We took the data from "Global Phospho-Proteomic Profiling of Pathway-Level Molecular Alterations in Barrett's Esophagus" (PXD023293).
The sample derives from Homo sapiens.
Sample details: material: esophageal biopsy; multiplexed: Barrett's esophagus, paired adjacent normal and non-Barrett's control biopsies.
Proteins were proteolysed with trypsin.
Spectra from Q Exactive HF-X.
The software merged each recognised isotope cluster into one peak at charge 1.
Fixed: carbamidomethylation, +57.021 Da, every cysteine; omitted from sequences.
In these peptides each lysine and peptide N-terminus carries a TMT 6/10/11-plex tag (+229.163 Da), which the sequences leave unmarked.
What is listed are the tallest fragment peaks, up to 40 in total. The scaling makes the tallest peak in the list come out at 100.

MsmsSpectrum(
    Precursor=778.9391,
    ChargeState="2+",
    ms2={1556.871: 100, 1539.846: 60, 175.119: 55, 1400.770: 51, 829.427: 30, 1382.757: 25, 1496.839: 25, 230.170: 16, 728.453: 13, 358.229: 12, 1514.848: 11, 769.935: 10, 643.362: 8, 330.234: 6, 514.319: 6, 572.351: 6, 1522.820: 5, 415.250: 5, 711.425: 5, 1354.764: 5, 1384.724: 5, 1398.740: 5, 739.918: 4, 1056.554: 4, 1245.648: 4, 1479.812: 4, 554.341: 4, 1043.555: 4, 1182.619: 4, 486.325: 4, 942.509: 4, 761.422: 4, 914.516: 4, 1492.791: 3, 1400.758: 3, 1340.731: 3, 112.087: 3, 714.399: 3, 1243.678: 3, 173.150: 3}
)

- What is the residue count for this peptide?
  12 residues long.

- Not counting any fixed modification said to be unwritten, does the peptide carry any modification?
  None to report.

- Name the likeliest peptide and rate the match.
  {"QGVEADINGLRR": "99%"}

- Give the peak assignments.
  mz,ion
112.087,Imm-R-NH3
175.119,y1
230.170,intact tag
330.234,a1
358.229,b1
415.250,b2
486.325,a3
514.319,b3
643.362,b4
711.425,y6-NH3
714.399,b5
728.453,y6
769.935,p-H2O(2+)
829.427,b6
914.516,y8
942.509,b7
1043.555,y9
1056.554,b8
1182.619,y11-NH3
1354.764,a11
1382.757,b11
1556.871,p

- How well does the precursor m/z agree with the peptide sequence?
  Calculation gives m/z 778.9389, hence an error of +0.2 ppm.